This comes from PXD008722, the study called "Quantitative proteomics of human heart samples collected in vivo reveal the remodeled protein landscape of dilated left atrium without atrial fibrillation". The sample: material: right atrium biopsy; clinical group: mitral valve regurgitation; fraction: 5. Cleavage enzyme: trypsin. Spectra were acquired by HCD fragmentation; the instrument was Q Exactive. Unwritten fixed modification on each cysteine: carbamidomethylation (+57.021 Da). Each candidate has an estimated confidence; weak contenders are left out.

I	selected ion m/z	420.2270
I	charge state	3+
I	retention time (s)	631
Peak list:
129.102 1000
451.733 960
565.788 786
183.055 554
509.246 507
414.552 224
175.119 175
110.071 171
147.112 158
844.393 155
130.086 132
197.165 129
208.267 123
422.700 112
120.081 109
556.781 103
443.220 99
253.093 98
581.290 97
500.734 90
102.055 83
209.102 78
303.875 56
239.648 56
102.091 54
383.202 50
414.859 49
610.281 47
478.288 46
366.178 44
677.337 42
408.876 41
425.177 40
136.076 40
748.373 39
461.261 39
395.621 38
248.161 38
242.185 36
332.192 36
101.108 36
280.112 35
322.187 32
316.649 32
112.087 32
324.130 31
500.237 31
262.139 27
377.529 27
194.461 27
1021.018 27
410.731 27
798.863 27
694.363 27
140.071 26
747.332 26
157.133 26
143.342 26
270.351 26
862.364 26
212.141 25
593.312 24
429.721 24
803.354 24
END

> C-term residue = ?
Arginine, i.e. R.

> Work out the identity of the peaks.
451.73 [y7(2+)] | 565.79 [y9(2+)] | 509.25 [y8(2+)] | 414.55 [parent-NH3(3+)] | 175.12 [y1] | 110.07 [H immonium] | 120.08 [F immonium] | 556.78 [y9-H2O(2+)] | 443.22 [y7-NH3(2+)] | 253.09 [int(DH)] | 500.73 [y8-NH3(2+)] | 209.10 [int(HA)] | 239.65 [y3(2+)] | 383.20 [y6(2+)] | 478.29 [y3] | 366.18 [int(LDH)] | 677.34 [y5-NH3] | 425.18 [int(DHAT)] | 748.37 [y6-NH3] | 461.26 [y3-NH3] | 242.19 [b2] | 101.11 [a1] | 322.19 [y2] | 112.09 [R-NH3 immonium] | 324.13 [int(DHA)] | 500.24 [y8-H2O(2+)] | 377.53 [y9(3+)] | 694.36 [y5] | 593.31 [y4]

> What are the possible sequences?
KLDHATDRFR
Assignment confidence: 99%